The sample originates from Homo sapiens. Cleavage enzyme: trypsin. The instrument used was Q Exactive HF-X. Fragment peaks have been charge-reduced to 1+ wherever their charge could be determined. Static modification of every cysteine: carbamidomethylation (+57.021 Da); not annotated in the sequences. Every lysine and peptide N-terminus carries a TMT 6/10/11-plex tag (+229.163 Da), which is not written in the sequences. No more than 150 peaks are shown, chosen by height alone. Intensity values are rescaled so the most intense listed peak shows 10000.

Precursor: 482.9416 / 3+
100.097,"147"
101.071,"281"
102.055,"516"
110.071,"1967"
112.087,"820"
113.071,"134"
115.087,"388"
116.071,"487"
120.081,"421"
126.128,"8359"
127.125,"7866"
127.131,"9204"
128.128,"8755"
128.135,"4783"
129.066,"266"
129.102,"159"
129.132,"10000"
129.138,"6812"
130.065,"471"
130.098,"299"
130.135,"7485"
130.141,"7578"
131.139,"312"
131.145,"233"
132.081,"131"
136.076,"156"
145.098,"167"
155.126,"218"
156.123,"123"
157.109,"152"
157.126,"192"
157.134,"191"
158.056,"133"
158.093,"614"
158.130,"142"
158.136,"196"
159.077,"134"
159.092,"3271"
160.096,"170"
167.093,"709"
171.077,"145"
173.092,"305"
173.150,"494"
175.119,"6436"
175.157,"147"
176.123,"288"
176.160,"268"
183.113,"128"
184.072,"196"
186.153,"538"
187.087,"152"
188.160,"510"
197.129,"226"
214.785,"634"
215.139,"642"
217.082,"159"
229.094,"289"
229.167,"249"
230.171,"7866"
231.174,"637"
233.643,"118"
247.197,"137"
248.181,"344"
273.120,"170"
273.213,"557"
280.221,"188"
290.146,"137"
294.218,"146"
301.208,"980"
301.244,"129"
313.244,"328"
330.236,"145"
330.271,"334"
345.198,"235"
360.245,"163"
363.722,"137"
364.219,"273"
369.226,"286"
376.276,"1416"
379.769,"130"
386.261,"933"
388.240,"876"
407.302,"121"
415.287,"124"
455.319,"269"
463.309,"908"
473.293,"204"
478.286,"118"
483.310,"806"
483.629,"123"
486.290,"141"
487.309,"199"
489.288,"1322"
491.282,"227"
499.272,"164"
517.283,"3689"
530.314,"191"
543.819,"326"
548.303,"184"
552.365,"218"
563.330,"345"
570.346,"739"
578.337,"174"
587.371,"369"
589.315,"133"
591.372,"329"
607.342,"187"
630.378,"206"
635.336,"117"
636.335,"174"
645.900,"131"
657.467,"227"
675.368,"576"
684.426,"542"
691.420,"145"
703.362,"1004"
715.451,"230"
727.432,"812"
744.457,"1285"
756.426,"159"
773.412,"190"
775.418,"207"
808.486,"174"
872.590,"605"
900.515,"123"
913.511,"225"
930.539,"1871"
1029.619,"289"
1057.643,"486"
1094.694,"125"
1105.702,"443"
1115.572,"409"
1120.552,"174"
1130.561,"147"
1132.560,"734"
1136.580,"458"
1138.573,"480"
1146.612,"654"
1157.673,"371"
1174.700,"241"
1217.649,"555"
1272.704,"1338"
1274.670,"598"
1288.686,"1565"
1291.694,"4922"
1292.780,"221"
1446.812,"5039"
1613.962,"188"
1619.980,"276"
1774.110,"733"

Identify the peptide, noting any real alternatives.
ASEWPKDR
P(correct): 0.99

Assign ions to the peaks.
imm(E) 102.055; imm(R-NH3) 112.087; reporter 126.128; reporter 127.125; reporter 127.131; reporter 128.128; reporter 128.135; reporter 129.132; reporter 129.138; reporter 130.135; reporter 130.141; reporter 131.139; reporter 131.145; y(1)-H2O 157.109; y(1)-NH3 158.093; imm(W) 159.092; imm(W) M+1 160.096; y(1) 175.119; y(1) M+1 176.123; cleaved tag 230.171; cleaved tag M+1 231.174; y(2)-NH3 273.120; a(1) 273.213; y(2) 290.146; b(1) 301.208; a(2) 360.245; y(4)-NH3^2 364.219; b(2) 388.240; a(3) 489.288; b(3)-H2O 499.272; b(3) 517.283; PKD internal 570.346; y(3)-NH3 630.378; a(4) 675.368; b(4) 703.362; y(4)-NH3 727.432; y(4) 744.457; WPKD internal 756.426; y(5)-NH3 913.511; y(5) 930.539; y(7) 1146.612; b(6) 1157.673; b(7) 1272.704; precursor 1446.812

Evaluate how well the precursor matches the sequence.
The calculated m/z is 482.9417, so the error is -0.2 ppm.